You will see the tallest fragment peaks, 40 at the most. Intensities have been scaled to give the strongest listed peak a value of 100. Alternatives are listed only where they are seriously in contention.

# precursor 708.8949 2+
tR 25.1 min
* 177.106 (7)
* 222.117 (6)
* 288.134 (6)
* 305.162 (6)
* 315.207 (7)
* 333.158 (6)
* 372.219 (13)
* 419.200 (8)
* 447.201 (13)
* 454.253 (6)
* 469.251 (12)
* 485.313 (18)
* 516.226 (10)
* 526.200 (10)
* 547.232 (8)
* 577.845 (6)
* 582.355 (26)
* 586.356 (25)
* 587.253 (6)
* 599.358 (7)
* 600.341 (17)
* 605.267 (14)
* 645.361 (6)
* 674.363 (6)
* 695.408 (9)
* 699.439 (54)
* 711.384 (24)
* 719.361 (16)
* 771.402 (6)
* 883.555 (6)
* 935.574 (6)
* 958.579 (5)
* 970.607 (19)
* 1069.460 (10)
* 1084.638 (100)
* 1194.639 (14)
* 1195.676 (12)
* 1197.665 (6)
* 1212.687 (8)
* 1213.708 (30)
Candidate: [Carbamidomethyl]-FQNSAILTIQPK (90%)
Mods: carbamidomethylation on the N-terminus
Calculated monoisotopic mass: 1415.7773 Da
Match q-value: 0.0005
Organism: Homo sapiens
Residues whose order the peaks leave open: Q10-K12
Assignments:
* 177.106 (7) <n/a>
* 222.117 (6) <n/a>
* 288.134 (6) <n/a>
* 305.162 (6) <a2>
* 315.207 (7) <n/a>
* 333.158 (6) <b2>
* 372.219 (13) <y3>
* 419.200 (8) <a3>
* 447.201 (13) <b3>
* 454.253 (6) <n/a>
* 469.251 (12) <n/a>
* 485.313 (18) <y4>
* 516.226 (10) <b4-H2O>
* 526.200 (10) <n/a>
* 547.232 (8) <n/a>
* 577.845 (6) <n/a>
* 582.355 (26) <n/a>
* 586.356 (25) <y5>
* 587.253 (6) <b5-H2O>
* 599.358 (7) <n/a>
* 600.341 (17) <n/a>
* 605.267 (14) <b5>
* 645.361 (6) <n/a>
* 674.363 (6) <n/a>
* 695.408 (9) <n/a>
* 699.439 (54) <y6>
* 711.384 (24) <n/a>
* 719.361 (16) <n/a>
* 771.402 (6) <n/a>
* 883.555 (6) <y8>
* 935.574 (6) <n/a>
* 958.579 (5) <n/a>
* 970.607 (19) <y9>
* 1069.460 (10) <n/a>
* 1084.638 (100) <y10>
* 1194.639 (14) <n/a>
* 1195.676 (12) <y11-NH3>
* 1197.665 (6) <n/a>
* 1212.687 (8) <y11>
* 1213.708 (30) <n/a>

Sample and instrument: The sample is from Homo sapiens. Proteins were cut into peptides with trypsin. Source instrument: maXis.